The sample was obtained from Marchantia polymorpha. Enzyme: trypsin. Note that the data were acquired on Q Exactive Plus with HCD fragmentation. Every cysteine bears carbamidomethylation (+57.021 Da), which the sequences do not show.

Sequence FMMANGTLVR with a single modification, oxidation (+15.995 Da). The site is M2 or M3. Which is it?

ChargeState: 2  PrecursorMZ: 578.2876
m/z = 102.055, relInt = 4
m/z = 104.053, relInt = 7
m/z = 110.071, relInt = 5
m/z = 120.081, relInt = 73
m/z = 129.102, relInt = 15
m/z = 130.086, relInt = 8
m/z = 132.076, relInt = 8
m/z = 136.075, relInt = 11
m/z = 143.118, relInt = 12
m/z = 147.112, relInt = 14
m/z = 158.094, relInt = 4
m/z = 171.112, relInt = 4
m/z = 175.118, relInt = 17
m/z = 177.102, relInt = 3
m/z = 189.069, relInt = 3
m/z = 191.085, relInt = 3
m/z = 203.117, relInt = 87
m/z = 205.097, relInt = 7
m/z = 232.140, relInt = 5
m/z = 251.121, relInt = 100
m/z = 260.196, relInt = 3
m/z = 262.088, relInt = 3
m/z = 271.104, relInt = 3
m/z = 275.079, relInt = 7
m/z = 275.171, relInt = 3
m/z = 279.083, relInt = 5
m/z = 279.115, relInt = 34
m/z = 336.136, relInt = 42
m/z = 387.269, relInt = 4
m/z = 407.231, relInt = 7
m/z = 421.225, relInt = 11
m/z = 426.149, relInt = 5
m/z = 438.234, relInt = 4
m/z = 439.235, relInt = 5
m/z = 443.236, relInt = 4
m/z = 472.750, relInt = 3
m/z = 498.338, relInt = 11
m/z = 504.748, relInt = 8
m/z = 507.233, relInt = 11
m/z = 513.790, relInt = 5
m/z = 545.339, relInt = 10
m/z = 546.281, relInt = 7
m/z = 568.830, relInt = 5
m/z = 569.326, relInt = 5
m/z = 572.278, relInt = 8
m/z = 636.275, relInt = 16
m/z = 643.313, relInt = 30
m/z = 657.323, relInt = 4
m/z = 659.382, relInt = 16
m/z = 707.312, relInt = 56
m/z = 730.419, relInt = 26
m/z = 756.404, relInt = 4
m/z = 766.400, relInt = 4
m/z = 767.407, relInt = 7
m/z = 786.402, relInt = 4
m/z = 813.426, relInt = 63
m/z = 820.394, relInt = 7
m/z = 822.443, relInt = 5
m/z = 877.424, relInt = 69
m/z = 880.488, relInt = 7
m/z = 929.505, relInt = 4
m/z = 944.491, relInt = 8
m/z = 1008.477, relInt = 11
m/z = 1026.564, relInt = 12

A modification at M3 accounts for b2 at 279.115 and y8^2 at 439.235, whereas one at M2 does not. The modification is on M3: FMM[Oxidation]ANGTLVR.

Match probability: 99%
Peak identities: 175.12 y1 | 387.27 y3 | 545.34 y5 | 659.38 y6 | 730.42 y7 | 439.24 y8^2 | 504.75 y9^2 | 279.12 b2 | 426.15 b3 | 158.09 y1-NH3 | 407.23 y8-CH4SO^2 | 944.49 y9-CH4SO | 472.75 y9-CH4SO^2 | 251.12 a2 | 546.28 parent-CH4SO^2 | 104.05 imm(M) | 120.08 imm(F)